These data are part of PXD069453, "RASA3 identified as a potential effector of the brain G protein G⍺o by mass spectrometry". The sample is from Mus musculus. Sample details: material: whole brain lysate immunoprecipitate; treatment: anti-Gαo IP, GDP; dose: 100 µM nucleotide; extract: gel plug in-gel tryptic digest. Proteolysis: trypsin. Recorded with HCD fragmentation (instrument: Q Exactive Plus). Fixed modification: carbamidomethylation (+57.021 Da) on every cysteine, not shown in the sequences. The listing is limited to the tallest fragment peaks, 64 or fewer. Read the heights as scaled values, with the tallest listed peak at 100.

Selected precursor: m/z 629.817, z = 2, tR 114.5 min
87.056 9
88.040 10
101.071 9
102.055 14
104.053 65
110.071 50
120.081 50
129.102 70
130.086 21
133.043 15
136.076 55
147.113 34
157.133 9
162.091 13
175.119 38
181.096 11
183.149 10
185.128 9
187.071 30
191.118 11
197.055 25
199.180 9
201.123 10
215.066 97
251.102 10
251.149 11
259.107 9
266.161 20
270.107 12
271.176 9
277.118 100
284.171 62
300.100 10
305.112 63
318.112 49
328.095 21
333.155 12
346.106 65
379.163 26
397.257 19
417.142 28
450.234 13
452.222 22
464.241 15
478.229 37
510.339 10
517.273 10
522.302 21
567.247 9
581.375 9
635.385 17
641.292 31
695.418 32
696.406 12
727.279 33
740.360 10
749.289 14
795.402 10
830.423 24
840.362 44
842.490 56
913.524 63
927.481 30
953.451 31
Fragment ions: y1+ +K (147.113), y2+ +H (284.171), y3+ +I (397.257), y4+ +L (510.339), y5+ +A (581.375), y6+ +N (695.418), y7+ +F (842.490), y8+ +A (913.524), b2+ +(+42.01)-DG (215.066), b3+ +M (346.106), b4+ +A (417.142), b7+ +FNA (749.289), y1-H2O+ (129.102), y1-NH3+ (130.086), y2-H2O+ (266.161), b2-H2O+ (197.055), b3-H2O+ (328.095), a2+ (187.071), a3+ (318.112), int AL-CO (157.133), int AL (185.128), int IH (251.149), int AFN (333.155), immonium N (87.056), immonium D (88.040), immonium M (104.053), immonium H (110.071), immonium F (120.081)
Match: (+42.01)-DGMAFNALIHK
Confidence: 70%
Precursor neutral mass: 1257.619 Da